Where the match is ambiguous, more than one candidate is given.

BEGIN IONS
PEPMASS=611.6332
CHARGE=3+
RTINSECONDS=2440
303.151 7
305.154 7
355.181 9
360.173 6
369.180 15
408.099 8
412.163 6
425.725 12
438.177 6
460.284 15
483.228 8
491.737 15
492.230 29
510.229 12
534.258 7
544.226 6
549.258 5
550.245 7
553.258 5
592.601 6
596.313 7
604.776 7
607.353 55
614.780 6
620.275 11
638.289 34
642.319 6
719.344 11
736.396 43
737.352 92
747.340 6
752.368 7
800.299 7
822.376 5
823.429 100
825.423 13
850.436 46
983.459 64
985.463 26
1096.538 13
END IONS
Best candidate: HKEDAGVIC(+57.02)SEFTALR (prob. 0.99)
Calculated mass: 1831.8887 Da; Mass error: -5.9 ppm; Intensity explained: 77%; Protein: Scavenger receptor cysteine-rich type 1 protein M160 (CD163L1, Q9NR16); Precursor neutral mass: 1831.878 Da; Order not shown by the fragments: H1-D4, A5-G6, T13-R16
Labelled peaks: 360.173 -> b7-H2O²⁺ | 369.180 -> b7²⁺ | 425.725 -> b8²⁺ | 460.284 -> y4 | 483.228 -> y8-H2O²⁺ | 492.230 -> y8²⁺ | 510.229 -> b4 | 549.258 -> b10²⁺ | 604.776 -> b11-H2O²⁺ | 607.353 -> y5 | 620.275 -> b6-H2O | 638.289 -> b6 | 719.344 -> b7-H2O | 736.396 -> y6 | 737.352 -> b7 | 823.429 -> y7 | 850.436 -> b8 | 983.459 -> y8 | 1096.538 -> y9

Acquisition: The sample was obtained from Homo sapiens. Digestion: trypsin. MS used: autoflex.